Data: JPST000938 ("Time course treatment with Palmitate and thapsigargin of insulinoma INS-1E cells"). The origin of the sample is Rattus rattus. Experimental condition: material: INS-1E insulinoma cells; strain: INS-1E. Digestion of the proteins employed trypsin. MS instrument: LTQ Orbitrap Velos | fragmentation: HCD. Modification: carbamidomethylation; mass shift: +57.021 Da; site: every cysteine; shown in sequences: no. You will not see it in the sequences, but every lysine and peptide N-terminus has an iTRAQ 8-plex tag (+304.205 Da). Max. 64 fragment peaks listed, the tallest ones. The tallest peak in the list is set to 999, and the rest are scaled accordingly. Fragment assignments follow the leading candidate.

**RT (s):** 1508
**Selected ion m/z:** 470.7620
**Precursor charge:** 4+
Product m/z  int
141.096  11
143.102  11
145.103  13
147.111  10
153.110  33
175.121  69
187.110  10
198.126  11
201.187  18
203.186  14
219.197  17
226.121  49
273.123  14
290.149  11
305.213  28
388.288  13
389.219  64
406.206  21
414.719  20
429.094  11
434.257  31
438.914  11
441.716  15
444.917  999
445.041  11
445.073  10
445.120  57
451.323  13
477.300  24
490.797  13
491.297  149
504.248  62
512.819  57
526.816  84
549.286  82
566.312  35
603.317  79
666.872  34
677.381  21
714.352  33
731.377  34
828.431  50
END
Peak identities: {"175.121": "y1", "290.149": "y2", "389.219": "y3", "504.248": "y4", "603.317": "y5", "731.377": "y6", "828.431": "y7", "414.719": "y7 2+", "434.257": "b1", "549.286": "b2", "491.297": "b3 2+", "526.816": "b4 2+", "273.123": "y2-NH3", "714.352": "y6-NH3", "406.206": "y7-NH3 2+", "305.213": "intact tag"}
Likeliest peptide: EDKAPQVDVDR
Probability: 0.99
Molecular formula: C66[13C]14H134N22[15N]2O27 | Explained intensity: 35% | Cleavages seen: 10 of 10 | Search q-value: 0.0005 | Protein match: Glycine--tRNA ligase (Gars1, Q5I0G4) | Precursor neutral mass: 1879.019 Da